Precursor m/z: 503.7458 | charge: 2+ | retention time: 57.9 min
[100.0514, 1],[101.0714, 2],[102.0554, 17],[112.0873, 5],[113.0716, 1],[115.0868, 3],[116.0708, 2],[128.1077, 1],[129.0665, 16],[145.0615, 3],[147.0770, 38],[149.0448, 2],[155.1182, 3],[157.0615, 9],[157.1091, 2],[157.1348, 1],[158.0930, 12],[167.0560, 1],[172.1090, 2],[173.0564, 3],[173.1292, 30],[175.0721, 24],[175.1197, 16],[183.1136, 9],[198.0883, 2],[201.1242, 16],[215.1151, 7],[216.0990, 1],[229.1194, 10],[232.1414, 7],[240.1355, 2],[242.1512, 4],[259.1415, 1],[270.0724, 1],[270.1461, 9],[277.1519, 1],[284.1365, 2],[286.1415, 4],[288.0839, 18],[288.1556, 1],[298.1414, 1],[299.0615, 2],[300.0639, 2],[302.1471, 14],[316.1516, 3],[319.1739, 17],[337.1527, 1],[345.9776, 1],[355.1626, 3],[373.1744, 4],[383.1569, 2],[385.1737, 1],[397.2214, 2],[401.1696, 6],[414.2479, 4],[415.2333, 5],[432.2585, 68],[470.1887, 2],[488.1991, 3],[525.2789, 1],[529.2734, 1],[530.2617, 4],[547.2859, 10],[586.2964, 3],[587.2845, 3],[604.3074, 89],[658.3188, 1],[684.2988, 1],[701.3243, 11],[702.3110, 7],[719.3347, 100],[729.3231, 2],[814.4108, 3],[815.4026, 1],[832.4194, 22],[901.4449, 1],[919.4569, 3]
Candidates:
* SSLDGDLSGR (confidence 99%)
Theoretical neutral mass: 1005.4727 Da | Precursor mass error: +4.3 ppm | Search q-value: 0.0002 | From protein: Creatine kinase B-type (Ckb, Q04447) | Order not fixed by the main ion series: none
Fragment ions: {"175.12": "y1", "232.14": "y2", "319.17": "y3", "432.26": "y4", "547.29": "y5", "604.31": "y6", "719.33": "y7", "832.42": "y8", "919.46": "y9", "175.07": "b2", "288.16": "b3", "157.11": "y1-H2O", "158.09": "y1-NH3", "215.12": "y2-NH3", "302.15": "y3-NH3", "414.25": "y4-H2O", "415.23": "y4-NH3", "529.27": "y5-H2O", "530.26": "y5-NH3", "586.30": "y6-H2O", "587.28": "y6-NH3", "701.32": "y7-H2O", "702.31": "y7-NH3", "814.41": "y8-H2O", "901.44": "y9-H2O", "157.06": "b2-H2O", "270.15": "b3-H2O", "385.17": "b4-H2O", "147.08": "a2", "145.06": "int SG", "173.06": "int DG", "173.13": "int SL-CO", "183.11": "int SL-H2O", "201.12": "int SL", "229.12": "int LD", "286.14": "int LDG", "288.08": "int DGD", "298.14": "int SLD-H2O", "316.15": "int SLD", "373.17": "int SLDG", "401.17": "int LDGD", "112.09": "imm(R-NH3)"}

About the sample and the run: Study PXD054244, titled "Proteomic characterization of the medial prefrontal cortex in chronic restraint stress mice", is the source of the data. Organism: Mus musculus. Sample conditions: material: medial prefrontal cortex. For digestion, trypsin was used. Instrument for these spectra: Orbitrap Fusion Lumos.